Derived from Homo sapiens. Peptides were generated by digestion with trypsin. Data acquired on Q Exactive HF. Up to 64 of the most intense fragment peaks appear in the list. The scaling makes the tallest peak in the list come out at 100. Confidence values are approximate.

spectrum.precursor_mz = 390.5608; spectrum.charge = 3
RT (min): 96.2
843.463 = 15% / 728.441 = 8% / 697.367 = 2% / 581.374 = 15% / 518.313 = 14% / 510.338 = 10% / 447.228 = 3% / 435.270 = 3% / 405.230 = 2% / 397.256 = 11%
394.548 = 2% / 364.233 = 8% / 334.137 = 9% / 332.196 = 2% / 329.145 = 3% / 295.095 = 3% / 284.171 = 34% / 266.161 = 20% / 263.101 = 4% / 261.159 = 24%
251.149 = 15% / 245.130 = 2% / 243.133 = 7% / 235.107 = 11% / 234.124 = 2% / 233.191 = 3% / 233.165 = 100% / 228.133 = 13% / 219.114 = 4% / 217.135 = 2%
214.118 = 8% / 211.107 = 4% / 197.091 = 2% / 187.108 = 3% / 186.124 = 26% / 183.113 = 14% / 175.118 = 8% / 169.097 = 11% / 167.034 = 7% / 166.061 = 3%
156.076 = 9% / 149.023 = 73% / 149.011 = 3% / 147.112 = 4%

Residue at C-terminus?
Residue: lysine (K).

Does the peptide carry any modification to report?
No, none to report.

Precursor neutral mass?
It comes to 1168.661 Da, via (m/z − 1.00728) × 3.

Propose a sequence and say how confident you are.
- LNVDFALIHK - very high, 99%

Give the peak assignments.
y1 = 147.112; b2-NH3 = 211.107; b2 = 228.133; y2-H2O = 266.161; y2 = 284.171; int. NVD = 329.145; int. FAL = 332.196; int. DFA = 334.137; int. LIH = 364.233; y3 = 397.256; int. ALIH = 435.270; y4 = 510.338; y5 = 581.374; y6 = 728.441; y7 = 843.463

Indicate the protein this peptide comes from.
Ribose-phosphate pyrophosphokinase 1 (PRPS1, P60891), residues 185 to 194 (not unique: other genes encoding it, 1).